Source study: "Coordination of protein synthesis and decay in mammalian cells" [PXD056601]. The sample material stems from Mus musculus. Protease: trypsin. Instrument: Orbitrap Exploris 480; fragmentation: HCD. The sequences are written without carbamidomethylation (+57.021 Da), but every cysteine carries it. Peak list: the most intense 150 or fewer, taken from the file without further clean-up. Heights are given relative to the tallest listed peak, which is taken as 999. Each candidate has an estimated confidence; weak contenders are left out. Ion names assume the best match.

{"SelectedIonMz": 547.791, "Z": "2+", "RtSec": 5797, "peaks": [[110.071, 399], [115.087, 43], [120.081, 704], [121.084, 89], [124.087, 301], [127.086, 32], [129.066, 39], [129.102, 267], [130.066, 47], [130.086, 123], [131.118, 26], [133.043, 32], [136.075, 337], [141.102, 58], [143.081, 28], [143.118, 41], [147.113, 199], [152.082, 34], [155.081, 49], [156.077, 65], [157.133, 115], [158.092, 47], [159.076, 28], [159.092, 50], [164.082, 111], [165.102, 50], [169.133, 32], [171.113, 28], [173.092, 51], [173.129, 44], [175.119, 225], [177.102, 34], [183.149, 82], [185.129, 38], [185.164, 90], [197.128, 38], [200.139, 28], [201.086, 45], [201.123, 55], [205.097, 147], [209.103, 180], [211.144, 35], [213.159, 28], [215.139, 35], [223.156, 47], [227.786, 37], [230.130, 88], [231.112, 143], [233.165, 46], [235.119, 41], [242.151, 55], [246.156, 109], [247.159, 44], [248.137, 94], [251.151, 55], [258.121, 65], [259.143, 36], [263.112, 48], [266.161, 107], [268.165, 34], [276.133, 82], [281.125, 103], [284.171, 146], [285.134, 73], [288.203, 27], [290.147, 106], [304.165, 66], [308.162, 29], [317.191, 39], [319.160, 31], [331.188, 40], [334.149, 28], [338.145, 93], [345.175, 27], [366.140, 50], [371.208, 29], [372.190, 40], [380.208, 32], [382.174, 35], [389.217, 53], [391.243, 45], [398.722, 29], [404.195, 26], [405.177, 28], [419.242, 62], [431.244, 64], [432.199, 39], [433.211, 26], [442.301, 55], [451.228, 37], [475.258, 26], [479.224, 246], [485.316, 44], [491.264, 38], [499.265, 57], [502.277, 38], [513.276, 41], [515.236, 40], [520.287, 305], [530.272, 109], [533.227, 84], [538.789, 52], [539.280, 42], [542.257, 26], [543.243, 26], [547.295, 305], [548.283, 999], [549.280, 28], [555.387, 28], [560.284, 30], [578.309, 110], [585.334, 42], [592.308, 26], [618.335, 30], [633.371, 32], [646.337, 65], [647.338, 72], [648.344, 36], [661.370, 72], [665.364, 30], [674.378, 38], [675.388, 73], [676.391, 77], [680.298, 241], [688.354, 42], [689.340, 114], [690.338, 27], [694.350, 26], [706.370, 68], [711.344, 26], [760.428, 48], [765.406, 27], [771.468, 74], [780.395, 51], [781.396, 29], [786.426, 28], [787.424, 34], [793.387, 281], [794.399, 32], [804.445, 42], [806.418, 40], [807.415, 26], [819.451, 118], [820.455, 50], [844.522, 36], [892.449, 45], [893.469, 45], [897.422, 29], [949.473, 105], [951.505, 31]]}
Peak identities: 147.113 = y(1) +K; 284.171 = y(2) +H; 431.244 = y(3) +F; 578.309 = y(4) +F; 706.370 = y(5) +Q; 819.451 = y(6) +L; 276.133 = b(2) +QF; 389.217 = b(3) +L; 129.102 = y(1)-H2O; 130.086 = y(1)-NH3; 266.161 = y(2)-H2O; 689.340 = y(5)-NH3; 345.175 = y(5)-NH3(2+); 475.258 = y(7)-NH3(2+); 258.121 = b(2)-H2O; 371.208 = b(3)-H2O; 372.190 = b(3)-NH3; 499.265 = b(4)-H2O; 646.337 = b(5)-H2O; 248.137 = a(2); 538.789 = p-H2O(2+); 539.280 = p-NH3(2+); 110.071 = imm. H; 120.081 = imm. F; 121.084 = imm. F+i; 690.338 = y(5)-NH3+i; 820.455 = y(6)+i
Possible identities:
- QFLQFFHK, probability 0.99
Modifications: none | Elemental formula: C55H75N13O11 | Share of listed intensity explained: 27% | Cleavages seen: 6 of 7 | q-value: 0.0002 | From protein: Calcium uniporter regulatory subunit MCUb, mitochondrial (Mcub, Q810S1) | Taxon: Mus musculus | Residues whose order the peaks leave open: Q1-F2
Likely interfering peptide: FGVLFQDDR, 2+, precursor 548.77. Ions: 175.119 = y(1); 205.097 = b(2); 290.147 = y(2); 304.165 = b(3); 533.227 = y(4); 680.298 = y(5); 793.387 = y(6); 892.449 = y(7); 949.473 = y(8)